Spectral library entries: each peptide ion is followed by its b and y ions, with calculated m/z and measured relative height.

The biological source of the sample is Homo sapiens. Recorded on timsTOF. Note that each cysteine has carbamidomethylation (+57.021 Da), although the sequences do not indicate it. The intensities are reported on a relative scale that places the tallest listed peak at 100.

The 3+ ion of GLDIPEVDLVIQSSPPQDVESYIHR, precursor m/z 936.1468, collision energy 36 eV
286.140 31 b3+
312.178 30 y2+
399.224 42 b4+
588.325 26 y4+
670.833 32 y11++
724.388 38 b7+
821.895 85 y14++
984.513 26 y17++
1018.495 32 y8+
1042.026 20 y18++
1146.554 27 y9+
1156.082 47 y20++
1204.608 100 y21++
1243.607 13 y10+
1318.664 17 y23++

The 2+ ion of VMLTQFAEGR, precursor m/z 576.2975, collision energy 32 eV
231.116 41 b2+
432.220 41 y4+
579.289 37 y5+
707.347 31 y6+
808.395 100 y7+
921.479 61 y8+
1052.519 22 y9+

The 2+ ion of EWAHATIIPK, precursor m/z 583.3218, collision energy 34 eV
244.166 45 y2+
316.129 14 b2+
357.250 5 y3+
387.166 13 b3+
524.225 48 b4+
571.381 7 y5+
595.262 33 b5+
642.419 30 y6+
696.310 48 b6+
779.477 28 y7+
809.394 100 b7+
850.515 44 y8+
922.478 18 b8+
1036.594 5 y9+